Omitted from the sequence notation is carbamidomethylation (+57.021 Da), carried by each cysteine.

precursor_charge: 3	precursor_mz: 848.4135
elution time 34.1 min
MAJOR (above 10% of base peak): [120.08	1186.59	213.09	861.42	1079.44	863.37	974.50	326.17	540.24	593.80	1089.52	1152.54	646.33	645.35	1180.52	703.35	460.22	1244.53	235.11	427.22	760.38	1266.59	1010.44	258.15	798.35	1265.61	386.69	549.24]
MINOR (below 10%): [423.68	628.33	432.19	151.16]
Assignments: 645.35 y(5) | 760.38 y(6) +D | 861.42 y(7) +T | 974.50 y(8) +L | 1089.52 y(9) +D | 1186.59 y(10) +P | 593.80 y(10)++ | 646.33 b(5) | 703.35 b(6) +G | 863.37 b(7) +C | 432.19 b(7)++ | 1010.44 b(8) +F | 549.24 b(9)++ +S | 1244.53 b(10) +F | 258.15 y(2)-H2O | 628.33 y(5)-NH3 | 423.68 b(7)-NH3++ | 540.24 b(9)-H2O++ | 213.09 int. PD | 235.11 int. FS | 326.17 int. LPD | 120.08 immonium F
Top candidate: M[+15.9949]RLTQGCFSFLPDLTDQQIEK
How sure: firm
Mods: oxidation on M1 | Molecular formula: C110H175N29O36S2 | Theoretical neutral mass: 2542.2196 Da | Precursor error: -0.4 ppm | Bonds covered: 12 of 20 | From protein: Multifunctional fusion protein (rbcS, A0T0E2) | Position in protein: 1-21 | Protein's organism: Phaeodactylum tricornutum | Order taken from the database: M1-Q5, Q17-K21

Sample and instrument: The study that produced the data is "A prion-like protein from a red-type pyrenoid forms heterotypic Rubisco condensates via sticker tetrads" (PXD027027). Species of origin: Phaeodactylum tricornutum CCAP 1055/1. Experimental condition: strain: CCAP 1055/1; material: cells, soluble lysate fraction; extract: anti-Rubisco co-immunoprecipitation; treatment: DSP crosslinking. The proteins underwent trypsin digestion. Acquisition: HCD on Q Exactive.